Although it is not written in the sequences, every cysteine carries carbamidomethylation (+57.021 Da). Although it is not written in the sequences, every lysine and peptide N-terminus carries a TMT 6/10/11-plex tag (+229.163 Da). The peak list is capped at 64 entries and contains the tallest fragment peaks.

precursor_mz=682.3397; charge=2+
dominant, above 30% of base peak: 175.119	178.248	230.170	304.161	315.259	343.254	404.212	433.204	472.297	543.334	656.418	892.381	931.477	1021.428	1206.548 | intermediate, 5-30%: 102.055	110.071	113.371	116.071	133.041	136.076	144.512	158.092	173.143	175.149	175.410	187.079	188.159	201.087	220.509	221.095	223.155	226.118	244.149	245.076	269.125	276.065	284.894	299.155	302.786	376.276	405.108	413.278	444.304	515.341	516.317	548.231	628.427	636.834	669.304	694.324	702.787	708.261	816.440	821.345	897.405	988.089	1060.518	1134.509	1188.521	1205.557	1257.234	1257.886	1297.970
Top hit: IEALCDEER
Est. probability: 0.99
Modified residues: only the fixed ones
Elemental formula: C53[13C]4H95N14[15N]O21S
Precursor mass error: -0.3 ppm
Backbone bonds with an ion: 8 of 8
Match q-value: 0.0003
Peak identities: {"175.119": "y1", "304.161": "y2", "433.204": "y3", "548.231": "y4", "708.261": "y5", "821.345": "y6", "892.381": "y7", "1021.428": "y8", "343.254": "b1", "472.297": "b2", "543.334": "b3", "656.418": "b4", "931.477": "b6", "1060.518": "b7", "158.092": "y1-17", "315.259": "a1", "444.304": "a2", "515.341": "a3", "628.427": "a4", "201.087": "EA internal", "245.076": "DE internal", "276.065": "CD internal", "405.108": "CDE internal", "102.055": "Imm-E", "133.041": "Imm-C(cam)", "230.170": "whole tag"}

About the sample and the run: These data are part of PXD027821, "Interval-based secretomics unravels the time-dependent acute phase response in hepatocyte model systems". The sample comes from Homo sapiens. Sample conditions: material: secretome (cell culture supernatant). Digested with trypsin. Measured on Q Exactive.